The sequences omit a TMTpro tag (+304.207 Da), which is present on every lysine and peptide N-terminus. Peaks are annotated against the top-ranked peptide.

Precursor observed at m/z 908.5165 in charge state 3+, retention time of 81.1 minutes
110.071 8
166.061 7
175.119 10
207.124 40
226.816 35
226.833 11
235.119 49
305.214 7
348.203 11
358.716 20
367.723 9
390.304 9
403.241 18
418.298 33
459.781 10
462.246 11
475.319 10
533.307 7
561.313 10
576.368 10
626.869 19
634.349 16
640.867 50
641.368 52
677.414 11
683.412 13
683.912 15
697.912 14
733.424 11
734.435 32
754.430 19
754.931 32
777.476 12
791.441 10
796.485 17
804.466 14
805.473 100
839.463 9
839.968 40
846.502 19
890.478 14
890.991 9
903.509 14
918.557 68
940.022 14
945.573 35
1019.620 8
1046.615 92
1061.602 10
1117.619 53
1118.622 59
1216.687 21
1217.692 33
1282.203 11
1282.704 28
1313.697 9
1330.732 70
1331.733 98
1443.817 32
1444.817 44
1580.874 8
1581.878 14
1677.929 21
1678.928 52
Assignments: y1 +R = 175.119, y5 = 533.307, y6 +T = 634.349, y7 +V = 733.424, y8 +L = 846.502, y9 +V = 945.573, y11 +GD = 1117.619, y12 +V = 1216.687, y13 +N = 1330.732, y14 +I = 1443.817, y15 +H = 1580.874, y16 +P = 1677.929, y16^2+ = 839.463, b1 +I = 418.298, b2 +G = 475.319, b3 +T = 576.368, b4 +T = 677.414, b5 +G = 734.435, b6 +A = 805.473, b7 +I = 918.557, b8 +Q = 1046.615, b10^2+ +PH = 640.867, b12^2+ +IN = 754.430, y13-17 = 1313.697, a1 = 390.304, a6 = 777.476, int(PH-28) = 207.124, int(PH) = 235.119, int(PHI) = 348.203, int(PHIN) = 462.246, int(PHINV) = 561.313, imm(H) = 110.071, whole tag = 305.214, b10^2+ iso1 = 641.368, b12^2+ iso1 = 754.931, y11 iso1 = 1118.622, y13 iso1 = 1331.733, y14 iso1 = 1444.817, y15 iso1 = 1581.878
Top candidate: IGTTGAIQPHINVGDVLVTTASVR (0.99)
Chemical formula: C113[13C]7H204N32[15N]2O37; Calculated mass: 2722.5302 Da; Share of listed intensity explained: 73%; Bonds covered: 19 of 23; Stretches of unproven order: G14-D15, T20-V23

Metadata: The protein sample was treated with trypsin for digestion. The experiment used Orbitrap Fusion Lumos as its mass spectrometer.